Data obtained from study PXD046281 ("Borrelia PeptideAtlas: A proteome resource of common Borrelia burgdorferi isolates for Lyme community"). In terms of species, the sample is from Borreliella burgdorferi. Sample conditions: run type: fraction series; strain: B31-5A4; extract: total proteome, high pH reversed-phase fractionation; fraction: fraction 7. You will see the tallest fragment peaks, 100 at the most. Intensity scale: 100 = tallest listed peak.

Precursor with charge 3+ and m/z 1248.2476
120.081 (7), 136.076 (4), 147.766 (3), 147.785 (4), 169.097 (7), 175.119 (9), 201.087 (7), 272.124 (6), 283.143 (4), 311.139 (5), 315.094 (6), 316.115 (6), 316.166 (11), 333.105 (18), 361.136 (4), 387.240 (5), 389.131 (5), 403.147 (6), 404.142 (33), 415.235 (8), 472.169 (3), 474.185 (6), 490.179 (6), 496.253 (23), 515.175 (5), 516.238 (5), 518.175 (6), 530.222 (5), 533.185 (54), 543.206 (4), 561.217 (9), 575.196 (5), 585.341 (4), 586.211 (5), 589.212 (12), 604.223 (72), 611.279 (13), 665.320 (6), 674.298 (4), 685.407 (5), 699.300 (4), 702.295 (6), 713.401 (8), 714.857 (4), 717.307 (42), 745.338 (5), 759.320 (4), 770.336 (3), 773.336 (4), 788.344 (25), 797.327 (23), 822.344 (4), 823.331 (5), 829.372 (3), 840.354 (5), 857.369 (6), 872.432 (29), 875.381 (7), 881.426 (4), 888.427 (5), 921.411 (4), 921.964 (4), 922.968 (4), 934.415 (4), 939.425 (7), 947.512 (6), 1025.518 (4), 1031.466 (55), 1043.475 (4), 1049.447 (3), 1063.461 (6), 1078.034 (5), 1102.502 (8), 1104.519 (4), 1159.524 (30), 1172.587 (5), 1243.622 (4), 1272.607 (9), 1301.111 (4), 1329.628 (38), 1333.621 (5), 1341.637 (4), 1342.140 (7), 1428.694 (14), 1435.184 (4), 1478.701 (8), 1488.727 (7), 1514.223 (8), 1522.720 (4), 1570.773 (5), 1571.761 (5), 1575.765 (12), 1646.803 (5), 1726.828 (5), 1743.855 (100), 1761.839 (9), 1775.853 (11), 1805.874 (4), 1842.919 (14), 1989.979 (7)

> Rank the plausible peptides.
(+42.01)-SSDAEALASSVSDN(+0.98)GGVYFVPAFVGLGAPHWDSYAR
Match confidence: 0.99

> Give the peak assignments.
mz,ion
120.081,imm(F)
136.076,imm(Y)
169.097,PA internal
175.119,y1
201.087,AE internal
272.124,AEA internal
283.143,YF-CO internal
311.139,YF internal
316.115,DAE internal
316.166,PAF internal
403.147,b4
415.235,FVPA internal
496.253,y4
516.238,y8 2+
585.341,PAFVGL internal
611.279,y5
665.320,y12 2+
714.857,y13 2+
872.432,y16 2+
921.964,y17 2+
934.415,y7
1031.466,y8
1102.502,y9
1159.524,y10
1272.607,y11
1329.628,y12
1333.621,y25-NH3 2+
1342.140,y25 2+
1428.694,y13
1435.184,y27 2+
1478.701,y28 2+
1514.223,y29 2+
1570.773,y30 2+
1575.765,y14
1646.803,y15
1726.828,y16-NH3
1743.855,y16
1842.919,y17
1989.979,y18

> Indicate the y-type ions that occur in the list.
y1, y4, y5, y7, y8, y9, y10, y11, y12, y13, y14, y15, y16, y17, y18, y25, y27, y28, y29 and y30.

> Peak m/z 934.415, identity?
mz=934.415; ion=y7; description=the last 7 residues (HWDSYAR), charge 1+